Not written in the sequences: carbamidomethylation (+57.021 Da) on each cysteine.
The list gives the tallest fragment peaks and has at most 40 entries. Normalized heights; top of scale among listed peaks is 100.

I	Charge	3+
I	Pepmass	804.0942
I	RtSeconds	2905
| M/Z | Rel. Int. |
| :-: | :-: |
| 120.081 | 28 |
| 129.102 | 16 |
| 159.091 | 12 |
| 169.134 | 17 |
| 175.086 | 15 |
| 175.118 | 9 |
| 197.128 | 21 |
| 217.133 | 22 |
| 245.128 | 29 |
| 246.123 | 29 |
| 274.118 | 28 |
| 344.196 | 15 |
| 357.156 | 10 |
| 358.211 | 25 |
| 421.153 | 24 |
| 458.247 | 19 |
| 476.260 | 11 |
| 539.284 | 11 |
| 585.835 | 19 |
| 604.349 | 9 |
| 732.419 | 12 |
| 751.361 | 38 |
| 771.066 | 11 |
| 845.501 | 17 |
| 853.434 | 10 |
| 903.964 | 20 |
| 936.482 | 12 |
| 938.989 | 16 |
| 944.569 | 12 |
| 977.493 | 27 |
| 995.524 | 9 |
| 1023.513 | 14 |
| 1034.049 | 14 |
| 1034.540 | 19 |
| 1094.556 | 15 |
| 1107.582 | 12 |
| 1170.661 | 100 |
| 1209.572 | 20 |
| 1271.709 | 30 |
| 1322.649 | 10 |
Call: VPFLFTVK(fo)QLDASGKPDSFTGK - high, 85% / VPFLFT(fo)VKQLDASGKPDSFTGK - very low, 5%
PTMs: formylation on K8; Molecular formula: C112H172N26O33; Theoretical neutral mass: 2409.2580 Da; Precursor error: +1.1 ppm; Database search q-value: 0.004; Protein: Oxygen-evolving enhancer protein 1-1, chloroplastic (PSBO1, P23321); Location: 209-230; Taxon: Arabidopsis thaliana; Residues whose order the peaks leave open: V7-Q9, G14-K15, P16-D17, S18-K22
Annotated peaks, assuming the first: imm F (120.081), y1-H2O (129.102), a2 (169.134), b2 (197.128), b3 (344.196), internal PFL (358.211), y5 (539.284), b5 (604.349), y7 (751.361), y21+++ (771.066), y16++ (853.434), y17++ (903.964), y9 (936.482), y18++ (977.493), y10 (1023.513), y19++ (1034.049), y11 (1094.556), y20++ (1107.582), y12 (1209.572), y13 (1322.649)

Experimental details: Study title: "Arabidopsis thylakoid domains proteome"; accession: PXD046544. The material is from Arabidopsis thaliana. The sample: strain: Col-0; genotype: wild type; material: thylakoid grana fraction. The digest was prepared with trypsin. Fragmentation: HCD; instrument: Q Exactive.